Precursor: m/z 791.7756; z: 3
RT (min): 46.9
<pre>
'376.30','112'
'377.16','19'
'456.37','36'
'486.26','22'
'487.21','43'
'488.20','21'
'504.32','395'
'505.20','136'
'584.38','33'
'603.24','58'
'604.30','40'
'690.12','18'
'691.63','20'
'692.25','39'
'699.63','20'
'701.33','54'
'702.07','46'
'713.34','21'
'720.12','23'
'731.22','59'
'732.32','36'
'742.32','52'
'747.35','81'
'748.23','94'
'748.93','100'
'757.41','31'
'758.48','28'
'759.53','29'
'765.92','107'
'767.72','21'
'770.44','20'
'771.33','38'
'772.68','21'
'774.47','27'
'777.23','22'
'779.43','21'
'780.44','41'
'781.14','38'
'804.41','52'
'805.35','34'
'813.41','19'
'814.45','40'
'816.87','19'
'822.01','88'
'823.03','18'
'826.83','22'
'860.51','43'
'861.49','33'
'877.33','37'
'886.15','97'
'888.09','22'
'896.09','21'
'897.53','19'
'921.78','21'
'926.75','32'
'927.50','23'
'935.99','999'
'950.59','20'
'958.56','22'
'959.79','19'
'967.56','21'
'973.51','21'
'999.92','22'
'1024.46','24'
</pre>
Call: [+229.1629]-IIQYGPGPDETLEQVQK[+229.1629]
Match probability: 0.99
Calculated monoisotopic mass: 2372.2993 Da; Matched intensity: 61%; Bond coverage: 11 of 16; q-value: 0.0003; Residues whose order the peaks leave open: I1-I2, P6-G7, P8-T11
Ion assignments: y1 376.30, y2 504.32, y3 603.24, y5 860.51, y6 973.51, b2 456.37, b3 584.38, b4 747.35, b5 804.41, b7 958.56, b13^2 822.01, b14^2 886.15, b15^2 935.99, b12-18^2 748.23, y1 iso1 377.16, y2 iso1 505.20, b5 iso1 805.35

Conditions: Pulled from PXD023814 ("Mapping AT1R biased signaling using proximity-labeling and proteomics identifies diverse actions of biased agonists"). This sample is of Homo sapiens origin. The sample: material: cells (streptavidin-enriched proximity-labeled proteins); genotype: doxycycline-inducible AT1R-APEX overexpression; extract: biotin-streptavidin enrichment; method: TMT multiplexed labeling, Orbitrap. Digestion: trypsin. The data were collected using CID fragmentation. Fragment m/z values are accurate only to about 0.5.